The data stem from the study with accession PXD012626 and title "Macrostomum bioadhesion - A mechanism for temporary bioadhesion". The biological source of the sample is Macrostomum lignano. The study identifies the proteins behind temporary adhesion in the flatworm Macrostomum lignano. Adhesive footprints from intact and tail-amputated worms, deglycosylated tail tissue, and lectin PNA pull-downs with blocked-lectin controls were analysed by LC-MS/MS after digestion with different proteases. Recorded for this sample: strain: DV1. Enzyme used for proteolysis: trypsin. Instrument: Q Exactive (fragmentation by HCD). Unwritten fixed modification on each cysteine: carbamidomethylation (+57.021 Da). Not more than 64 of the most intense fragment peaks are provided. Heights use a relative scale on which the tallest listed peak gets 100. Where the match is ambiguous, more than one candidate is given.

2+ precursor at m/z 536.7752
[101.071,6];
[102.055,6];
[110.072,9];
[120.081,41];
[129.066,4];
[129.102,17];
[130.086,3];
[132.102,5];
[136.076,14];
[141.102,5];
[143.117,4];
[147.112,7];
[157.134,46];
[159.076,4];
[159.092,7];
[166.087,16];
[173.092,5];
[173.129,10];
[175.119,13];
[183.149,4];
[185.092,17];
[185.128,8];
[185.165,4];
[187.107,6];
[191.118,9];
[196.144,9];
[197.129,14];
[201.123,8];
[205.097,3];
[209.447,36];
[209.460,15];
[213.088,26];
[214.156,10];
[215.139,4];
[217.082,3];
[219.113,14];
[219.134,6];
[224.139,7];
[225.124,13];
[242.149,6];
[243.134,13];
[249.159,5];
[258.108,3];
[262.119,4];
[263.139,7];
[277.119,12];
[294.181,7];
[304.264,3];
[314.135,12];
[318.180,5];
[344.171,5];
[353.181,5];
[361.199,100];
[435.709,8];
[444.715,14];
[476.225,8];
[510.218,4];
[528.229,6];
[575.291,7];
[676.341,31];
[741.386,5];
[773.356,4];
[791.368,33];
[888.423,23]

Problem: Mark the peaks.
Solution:
* 157.134 = a2
* 159.092 = immonium W
* 175.119 = y1
* 185.128 = b2
* 314.135 = PDT internal
* 344.171 = y2-NH3
* 361.199 = y2
* 435.709 = y7-H2O^2
* 444.715 = y7^2
* 476.225 = y3
* 528.229 = PDTVD internal
* 575.291 = y4
* 676.341 = y5
* 773.356 = y6-H2O
* 791.368 = y6
* 888.423 = y7

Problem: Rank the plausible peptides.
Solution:
1) ALPDTVDWR 0.99

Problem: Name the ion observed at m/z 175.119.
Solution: The m/z 175.119 peak is y1, meaning the last residue (R), charge 1+.

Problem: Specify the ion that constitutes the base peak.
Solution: Peak at m/z 361.199, assigned y2: the last 2 residues (WR), charge 1+.